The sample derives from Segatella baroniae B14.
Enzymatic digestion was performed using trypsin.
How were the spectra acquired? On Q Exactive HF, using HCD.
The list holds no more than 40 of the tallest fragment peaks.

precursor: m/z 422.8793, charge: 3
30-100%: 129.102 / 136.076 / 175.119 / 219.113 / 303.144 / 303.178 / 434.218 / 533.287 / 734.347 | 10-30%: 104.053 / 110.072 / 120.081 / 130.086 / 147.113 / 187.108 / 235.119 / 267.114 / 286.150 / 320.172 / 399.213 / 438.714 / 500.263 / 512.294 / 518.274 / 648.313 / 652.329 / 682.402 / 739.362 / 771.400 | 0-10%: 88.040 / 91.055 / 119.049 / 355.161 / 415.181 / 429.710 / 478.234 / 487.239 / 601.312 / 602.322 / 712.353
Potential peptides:
* YRPTTDVMQR - confident, 99%
Explained intensity: 60%
Backbone bonds with an ion: 7 of 9
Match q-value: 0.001
Taxon: Segatella baroniae
Stretches of unproven order: Y1-R2, P3-T4
Ions assigned: 88.040: immonium D, 104.053: immonium M, 136.076: immonium Y, 175.119: y1, 286.150: y2-NH3, 303.144: b2-NH3, 303.178: y2, 320.172: b2, 399.213: b3-H2O, 415.181: internal PTTD, 434.218: y3, 500.263: b4-H2O, 518.274: b4, 533.287: y4, 601.312: b5-H2O, 648.313: y5, 734.347: b6